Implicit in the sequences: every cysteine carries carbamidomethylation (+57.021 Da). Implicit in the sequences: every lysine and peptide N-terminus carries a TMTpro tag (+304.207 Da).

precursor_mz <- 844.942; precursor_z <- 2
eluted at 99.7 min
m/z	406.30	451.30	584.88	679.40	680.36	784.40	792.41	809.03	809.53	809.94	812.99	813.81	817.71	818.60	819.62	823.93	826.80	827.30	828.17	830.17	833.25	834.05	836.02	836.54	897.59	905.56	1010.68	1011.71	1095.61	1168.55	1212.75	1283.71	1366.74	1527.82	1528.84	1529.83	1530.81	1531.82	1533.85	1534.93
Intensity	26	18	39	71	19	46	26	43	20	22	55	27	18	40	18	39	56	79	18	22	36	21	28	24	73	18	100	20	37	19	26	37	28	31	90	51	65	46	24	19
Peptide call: TACFLLPMFER (very strong, 99%)
Modifications: only the fixed ones | Intensity explained: 34% | Bonds covered: 6 of 10 | Protein match: ATP-dependent RNA helicase DDX54 (DDX54, Q8TDD1) | Protein positions: 147-157 | Protein's organism: Homo sapiens
Fragment annotation:
406.30 b1+
451.30 y3+
679.40 y5+
680.36 y5+ iso1
784.40 b4+
792.41 y6+
836.02 precursor-H2O++
897.59 b5+
905.56 y7+
1010.68 b6+
1011.71 b6+ iso1
1212.75 y9+
1283.71 y10+

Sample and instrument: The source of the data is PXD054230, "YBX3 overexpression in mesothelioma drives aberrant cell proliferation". The specimen is from Homo sapiens. Digest: trypsin. Instrument: Orbitrap Fusion Lumos (fragmentation by CID). Low-resolution MS/MS; allow 0.5 m/z on fragment masses.